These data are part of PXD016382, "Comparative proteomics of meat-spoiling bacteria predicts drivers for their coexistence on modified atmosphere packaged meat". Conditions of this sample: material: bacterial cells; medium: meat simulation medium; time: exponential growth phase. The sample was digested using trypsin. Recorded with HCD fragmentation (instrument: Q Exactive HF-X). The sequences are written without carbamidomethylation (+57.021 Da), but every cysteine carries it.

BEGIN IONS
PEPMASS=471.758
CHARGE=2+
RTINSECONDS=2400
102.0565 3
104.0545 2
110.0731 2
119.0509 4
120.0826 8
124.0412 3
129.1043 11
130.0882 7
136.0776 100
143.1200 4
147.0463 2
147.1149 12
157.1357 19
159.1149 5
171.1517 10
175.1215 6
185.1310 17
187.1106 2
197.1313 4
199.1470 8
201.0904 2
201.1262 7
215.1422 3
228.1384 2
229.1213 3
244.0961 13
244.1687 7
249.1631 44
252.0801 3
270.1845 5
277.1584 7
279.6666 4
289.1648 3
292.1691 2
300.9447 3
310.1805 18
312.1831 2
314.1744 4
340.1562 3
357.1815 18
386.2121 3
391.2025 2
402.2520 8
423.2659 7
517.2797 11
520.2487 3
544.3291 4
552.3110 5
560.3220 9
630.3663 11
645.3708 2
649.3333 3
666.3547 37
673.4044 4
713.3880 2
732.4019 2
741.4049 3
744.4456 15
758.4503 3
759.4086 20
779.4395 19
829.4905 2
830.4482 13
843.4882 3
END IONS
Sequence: YLNELYK (secure, 99%)
Molecular formula: C45H67N9O13
Explained intensity: 54%
Bonds covered: 6 of 6
Protein match: Sigma 54-interacting transcriptional regulator (RAK27_08320, A0AAW9JYE9)
Observed mass: 941.501 Da
Annotated peaks:
- 136.08: immonium Y
- 249.16: a2
- 666.35: y5
- 779.44: y6
- 357.18: LNE internal
- 310.18: y2
- 244.10: NE internal
- 147.11: y1
- 129.10: y1-H2O
- 423.27: y3
- 277.16: b2
- 130.09: y1-NH3
- 552.31: y4
- 102.06: immonium E
- 520.25: b4
- 649.33: y5-NH3
- 391.20: b3
- 228.14: LN internal
- 292.17: y2-H2O
Probable co-eluting peptide: LAEIDINR (2+, m/z 472.27): y1 175.12, b2 185.13, y2 289.16, b3 314.17, y3 402.25, y4 517.28, y5 630.37, y6 759.41, y7 830.45